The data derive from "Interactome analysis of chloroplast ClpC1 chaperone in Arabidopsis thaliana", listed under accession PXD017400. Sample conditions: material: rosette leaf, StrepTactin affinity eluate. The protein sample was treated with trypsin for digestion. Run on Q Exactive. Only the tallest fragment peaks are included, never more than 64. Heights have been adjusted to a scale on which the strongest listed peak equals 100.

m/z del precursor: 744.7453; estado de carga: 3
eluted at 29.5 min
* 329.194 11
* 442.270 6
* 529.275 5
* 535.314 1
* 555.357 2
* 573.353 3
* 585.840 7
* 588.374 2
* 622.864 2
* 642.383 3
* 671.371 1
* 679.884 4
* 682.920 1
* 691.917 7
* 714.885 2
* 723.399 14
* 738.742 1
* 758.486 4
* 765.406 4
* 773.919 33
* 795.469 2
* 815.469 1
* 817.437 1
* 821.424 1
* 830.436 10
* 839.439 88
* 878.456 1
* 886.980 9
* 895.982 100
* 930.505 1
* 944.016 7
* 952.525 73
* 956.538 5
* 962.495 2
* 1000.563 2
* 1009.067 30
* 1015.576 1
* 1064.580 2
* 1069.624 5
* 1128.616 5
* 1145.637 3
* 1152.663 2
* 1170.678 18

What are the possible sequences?
NTLLIMTSNVGSSVIEKGGRR 0.99

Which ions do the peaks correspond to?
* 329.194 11 n/a
* 442.270 6 b4
* 529.275 5 n/a
* 535.314 1 n/a
* 555.357 2 b5
* 573.353 3 y5
* 585.840 7 n/a
* 588.374 2 n/a
* 622.864 2 y12^2
* 642.383 3 n/a
* 671.371 1 y13-17^2
* 679.884 4 y13^2
* 682.920 1 n/a
* 691.917 7 n/a
* 714.885 2 y14-17^2
* 723.399 14 y14^2
* 738.742 1 precursor-18^3
* 758.486 4 n/a
* 765.406 4 y15-17^2
* 773.919 33 y15^2
* 795.469 2 n/a
* 815.469 1 y7
* 817.437 1 n/a
* 821.424 1 n/a
* 830.436 10 y16-18^2
* 839.439 88 y16^2
* 878.456 1 n/a
* 886.980 9 y17-18^2
* 895.982 100 y17^2
* 930.505 1 n/a
* 944.016 7 y18-17^2
* 952.525 73 y18^2
* 956.538 5 n/a
* 962.495 2 n/a
* 1000.563 2 y19-17^2
* 1009.067 30 y19^2
* 1015.576 1 n/a
* 1064.580 2 n/a
* 1069.624 5 n/a
* 1128.616 5 y11-17
* 1145.637 3 y11
* 1152.663 2 n/a
* 1170.678 18 n/a